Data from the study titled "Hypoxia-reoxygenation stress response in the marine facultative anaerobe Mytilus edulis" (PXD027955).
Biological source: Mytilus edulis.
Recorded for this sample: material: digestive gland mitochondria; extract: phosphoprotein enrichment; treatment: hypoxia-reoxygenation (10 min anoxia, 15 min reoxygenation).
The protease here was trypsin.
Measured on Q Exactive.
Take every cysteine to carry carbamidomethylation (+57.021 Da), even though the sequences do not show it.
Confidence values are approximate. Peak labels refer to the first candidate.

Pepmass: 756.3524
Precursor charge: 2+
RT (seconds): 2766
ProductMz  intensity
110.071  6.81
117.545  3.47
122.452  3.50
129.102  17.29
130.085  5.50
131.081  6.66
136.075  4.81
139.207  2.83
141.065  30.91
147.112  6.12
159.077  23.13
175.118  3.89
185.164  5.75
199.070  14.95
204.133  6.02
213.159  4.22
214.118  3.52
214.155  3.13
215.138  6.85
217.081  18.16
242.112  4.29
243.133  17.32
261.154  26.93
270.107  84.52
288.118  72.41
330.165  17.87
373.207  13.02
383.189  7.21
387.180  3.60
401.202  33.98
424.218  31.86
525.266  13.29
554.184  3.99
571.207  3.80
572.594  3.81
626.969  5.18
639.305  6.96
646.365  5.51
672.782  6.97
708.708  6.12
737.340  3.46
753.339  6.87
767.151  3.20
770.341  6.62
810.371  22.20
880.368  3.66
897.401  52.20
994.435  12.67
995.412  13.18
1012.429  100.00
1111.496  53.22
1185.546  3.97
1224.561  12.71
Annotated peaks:
129.102 y1-H2O
130.085 y1-NH3
131.081 a2
136.075 Imm-Y
141.065 b2-H2O
147.112 y1
159.077 b2
185.164 int. LV-CO
199.070 int. SE-H2O
204.133 y2
213.159 int. LV
215.138 int. EL-CO
217.081 int. SE
243.133 int. EL
261.154 y3
270.107 b3-H2O
288.118 b3
330.165 int. SEL
373.207 a4
383.189 b4-H2O
401.202 b4
424.218 y4
525.266 y5
639.305 y6
810.371 y8
880.368 y9-NH3
897.401 y9
1012.429 y10
1111.496 y11
Potential peptides: {"ASELVDSGNNTYGGK": "99%"}
PTMs: none
Elemental formula: C62H98N18O26
Theoretical neutral mass: 1510.6900 Da
Explained intensity: 84%
Precursor neutral mass: 1510.690 Da